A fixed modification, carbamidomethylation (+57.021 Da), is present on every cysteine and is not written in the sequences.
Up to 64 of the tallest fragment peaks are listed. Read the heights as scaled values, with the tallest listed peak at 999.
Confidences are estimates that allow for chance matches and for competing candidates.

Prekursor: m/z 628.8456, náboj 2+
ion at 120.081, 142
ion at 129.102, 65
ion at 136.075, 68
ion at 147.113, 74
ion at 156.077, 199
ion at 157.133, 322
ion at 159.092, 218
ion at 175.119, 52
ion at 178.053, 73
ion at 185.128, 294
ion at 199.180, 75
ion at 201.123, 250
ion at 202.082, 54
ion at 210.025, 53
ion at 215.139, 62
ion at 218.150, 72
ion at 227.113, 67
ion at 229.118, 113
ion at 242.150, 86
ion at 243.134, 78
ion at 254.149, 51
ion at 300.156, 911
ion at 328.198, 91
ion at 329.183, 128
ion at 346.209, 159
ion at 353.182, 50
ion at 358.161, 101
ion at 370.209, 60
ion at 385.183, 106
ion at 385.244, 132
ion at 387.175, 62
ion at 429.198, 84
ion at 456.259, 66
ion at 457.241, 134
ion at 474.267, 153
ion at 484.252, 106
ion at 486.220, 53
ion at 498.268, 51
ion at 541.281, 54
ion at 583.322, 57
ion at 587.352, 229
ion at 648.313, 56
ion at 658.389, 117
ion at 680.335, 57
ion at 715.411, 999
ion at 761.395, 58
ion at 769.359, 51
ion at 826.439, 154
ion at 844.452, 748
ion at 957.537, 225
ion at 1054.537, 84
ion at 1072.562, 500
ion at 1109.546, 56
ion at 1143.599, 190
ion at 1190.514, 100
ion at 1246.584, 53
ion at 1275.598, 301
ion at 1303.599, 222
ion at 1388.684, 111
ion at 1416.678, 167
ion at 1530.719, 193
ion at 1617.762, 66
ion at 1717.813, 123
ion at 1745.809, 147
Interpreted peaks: 715.411 [y7] | 300.156 [b3] | 844.452 [y8] | 1072.562 [y10] | 157.133 [a2] | 185.128 [b2] | 201.123 [y2-NH3] | 587.352 [y5] | 957.537 [y9] | 1143.599 [y11] | 346.209 [y3] | 826.439 [y8-H2O] | 474.267 [y4] | 457.241 [y4-NH3] | 329.183 [y3-NH3] | 658.389 [y6] | 229.118 [internal-DL] | 358.161 [internal-DLE] | 328.198 [y3-H2O] | 242.150 [internal-LQ] | 429.198 [internal-ADLE] | 243.134 [internal-LE] | 147.113 [y1] | 218.150 [y2] | 456.259 [y4-H2O] | 129.102 [y1-H2O] | 215.139 [internal-LE-CO] | 370.209 [internal-LQQ]
Likeliest peptide: LADLEGALQQAK [very strong, 99%]
Mods: none
Theoretical neutral mass: 1255.6772 Da
Matched intensity: 64%
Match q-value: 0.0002
Protein's organism: Mus musculus
Precursor neutral mass: 1255.677 Da

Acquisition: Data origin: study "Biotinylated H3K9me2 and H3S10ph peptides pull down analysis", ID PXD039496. Organism: Mus musculus. Mouse spermatogonial stem cells were differentiated in vitro for 48 h by co-culture with testicular somatic cells, and lysates were used for pull-down with biotinylated histone H3 peptides. Unmodified H3, H3K9me2 and H3S10ph peptide baits (three replicates each) were compared to identify modification-specific binding proteins. Sample conditions: strain: EGFP-SSC cell line; material: spermatogonial stem cell lysate; treatment: H3S10ph peptide bait; time: 48 h differentiation co-culture; extract: biotin-streptavidin peptide pull-down, on-bead digest. Proteins were subjected to digestion with trypsin. These spectra were measured on Orbitrap Fusion Lumos. Multiply charged fragments may be listed at their singly charged m/z, since the data were charge-deconvoluted.